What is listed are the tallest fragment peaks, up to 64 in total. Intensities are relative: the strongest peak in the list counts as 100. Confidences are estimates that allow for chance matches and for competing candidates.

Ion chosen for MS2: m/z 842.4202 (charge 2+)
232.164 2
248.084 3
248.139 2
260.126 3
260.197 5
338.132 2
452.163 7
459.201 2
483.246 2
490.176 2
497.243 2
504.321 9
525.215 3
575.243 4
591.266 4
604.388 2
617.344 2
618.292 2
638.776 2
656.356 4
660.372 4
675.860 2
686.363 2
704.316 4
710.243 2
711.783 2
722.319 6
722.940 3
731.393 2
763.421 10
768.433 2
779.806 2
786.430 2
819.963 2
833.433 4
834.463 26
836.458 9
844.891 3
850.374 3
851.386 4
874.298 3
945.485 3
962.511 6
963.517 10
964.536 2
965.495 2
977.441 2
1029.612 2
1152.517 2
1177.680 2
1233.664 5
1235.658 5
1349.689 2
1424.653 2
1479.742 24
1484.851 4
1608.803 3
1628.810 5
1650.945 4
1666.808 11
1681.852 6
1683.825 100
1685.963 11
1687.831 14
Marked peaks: 260.197 (y(2) +IK) | 504.321 (y(4) +LM) | 763.421 (y(6) +C[+57.0215]V) | 834.463 (y(7) +A) | 962.511 (y(8) +Q) | 1233.664 (y(10) +GK[+86.0368]) | 617.344 (y(10)++) | 1479.742 (y(12) +MD) | 722.319 (b(6)) | 850.374 (b(7) +Q) | 1424.653 (b(12)) | 945.485 (y(8)-NH3) | 1608.803 (y(13)-H2O) | 490.176 (b(5)-H2O) | 704.316 (b(6)-H2O) | 638.776 (b(11)-NH3++) | 1683.825 (precursor) | 459.201 (int(QAC[+57.0215]V))
Match: GFMDGK[+86.0368]QAC[+57.0215]VLMIK
Estimated confidence: 0.90
Modified residues: hydroxyisobutyrylation on K6 and carbamidomethylation on C9 | Theoretical neutral mass: 1682.8194 Da | Mass error: +3.8 ppm | Backbone bonds with an ion: 7 of 13 | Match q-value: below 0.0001 | Source protein: Myosin-9 (Myh9, Q8VDD5) | Location: 732-745 | Observed mass: 1682.826 Da | Order not fixed by the main ion series: G1-F2, M3-D4, G5-K6, C9-V10, L11-M12, I13-K14

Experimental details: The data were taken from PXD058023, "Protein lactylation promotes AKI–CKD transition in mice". The sample was taken from Mus musculus. Conditions of this sample: material: kidney. The peptides result from digestion with trypsin. Measurements were performed with timsTOF Pro as the instrument. Fragment peaks have been charge-reduced to 1+ wherever their charge could be determined.